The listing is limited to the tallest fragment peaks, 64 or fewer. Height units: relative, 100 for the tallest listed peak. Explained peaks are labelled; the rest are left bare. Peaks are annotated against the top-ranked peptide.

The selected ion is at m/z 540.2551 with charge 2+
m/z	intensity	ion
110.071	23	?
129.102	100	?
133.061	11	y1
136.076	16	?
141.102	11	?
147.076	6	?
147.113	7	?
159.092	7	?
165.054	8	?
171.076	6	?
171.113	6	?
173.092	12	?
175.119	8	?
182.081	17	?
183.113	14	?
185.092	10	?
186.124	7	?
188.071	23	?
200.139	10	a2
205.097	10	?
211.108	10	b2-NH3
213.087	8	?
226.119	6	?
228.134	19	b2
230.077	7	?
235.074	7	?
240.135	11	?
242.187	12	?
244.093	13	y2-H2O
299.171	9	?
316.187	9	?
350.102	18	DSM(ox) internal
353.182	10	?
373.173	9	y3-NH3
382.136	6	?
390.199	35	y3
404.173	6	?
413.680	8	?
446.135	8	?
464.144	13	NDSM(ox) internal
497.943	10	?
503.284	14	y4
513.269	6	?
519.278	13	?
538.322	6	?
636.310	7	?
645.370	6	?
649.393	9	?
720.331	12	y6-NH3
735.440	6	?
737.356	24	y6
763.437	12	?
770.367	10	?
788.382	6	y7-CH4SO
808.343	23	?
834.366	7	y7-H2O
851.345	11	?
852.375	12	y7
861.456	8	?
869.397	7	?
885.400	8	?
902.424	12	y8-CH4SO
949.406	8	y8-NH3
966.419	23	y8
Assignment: INDSM(ox)IKEN
Match confidence: firm
Modifications: oxidation on M5
Elemental formula: C43H74N12O18S
Cleavages seen: 6 of 8
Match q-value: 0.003
Protein match: NADH-cytochrome b5 reductase (hpo-19, O16521)
Position in protein: 261-269
Specificity: one end was not made by the enzyme

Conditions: This sample is of Caenorhabditis elegans origin. The sample: strain: syp-4::ha(ie29); gfp::cosa-1(meIs8); genotype: HA-tagged SYP-4, GFP-tagged COSA-1; material: meiotic nuclei from germline; time: young adult (48 hours after L1); medium: peptone-enriched nematode growth medium with E. coli OP50; treatment: bait: anti-HA antibody (SYP-4::HA); extract: anti-HA immunoprecipitation, in-gel digestion. enzyme=chymotrypsin.